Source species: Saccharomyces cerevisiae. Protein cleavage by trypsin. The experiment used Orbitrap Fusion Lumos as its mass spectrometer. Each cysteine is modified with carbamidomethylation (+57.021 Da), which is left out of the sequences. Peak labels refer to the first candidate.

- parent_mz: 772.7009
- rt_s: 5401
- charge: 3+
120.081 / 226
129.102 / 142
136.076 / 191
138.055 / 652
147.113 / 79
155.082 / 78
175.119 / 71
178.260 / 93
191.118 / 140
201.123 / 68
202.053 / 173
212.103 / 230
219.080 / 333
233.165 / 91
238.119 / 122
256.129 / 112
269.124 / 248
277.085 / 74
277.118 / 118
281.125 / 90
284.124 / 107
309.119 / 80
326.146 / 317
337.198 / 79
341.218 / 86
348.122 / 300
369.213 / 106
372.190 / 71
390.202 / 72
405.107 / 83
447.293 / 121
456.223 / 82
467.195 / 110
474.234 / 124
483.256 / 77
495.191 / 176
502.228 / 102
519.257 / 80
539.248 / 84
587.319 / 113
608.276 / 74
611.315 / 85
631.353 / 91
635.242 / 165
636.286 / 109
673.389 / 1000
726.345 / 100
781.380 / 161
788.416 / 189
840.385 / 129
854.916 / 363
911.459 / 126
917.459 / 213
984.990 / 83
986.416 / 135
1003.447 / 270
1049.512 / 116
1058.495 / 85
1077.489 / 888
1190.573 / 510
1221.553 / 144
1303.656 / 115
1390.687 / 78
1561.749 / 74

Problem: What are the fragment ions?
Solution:
- imm(F), 120.081
- y1-H2O, 129.102
- y1, 147.113
- b2-CH4SO, 155.082
- internal SL, 201.123
- b2, 219.080
- internal M(+15.99)E, 277.085
- internal EF, 277.118
- b3-CH4SO, 284.124
- y6++, 337.198
- b3, 348.122
- internal GNSL, 372.190
- internal EFI, 390.202
- internal CED, 405.107
- y4, 447.293
- a4, 467.195
- internal SLIC, 474.234
- b4, 495.191
- y9++, 539.248
- b5, 608.276
- y6, 673.389
- y14++, 781.380
- y7, 788.416
- y15++, 854.916
- y16++, 911.459
- y8, 917.459
- y17++, 984.990
- y18++, 1049.512
- y9, 1077.489
- y10, 1190.573
- y11, 1303.656
- y12, 1390.687
- y14, 1561.749

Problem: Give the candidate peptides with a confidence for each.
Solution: {"AM(+15.99)EFIFGNSLICEDPETAKK": "almost certain"}

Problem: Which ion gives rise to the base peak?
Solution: Peak at m/z 673.389, assigned y6: the last 6 residues (PETAKK), charge 1+.

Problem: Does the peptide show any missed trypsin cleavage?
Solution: Count: 1. Location: after K19.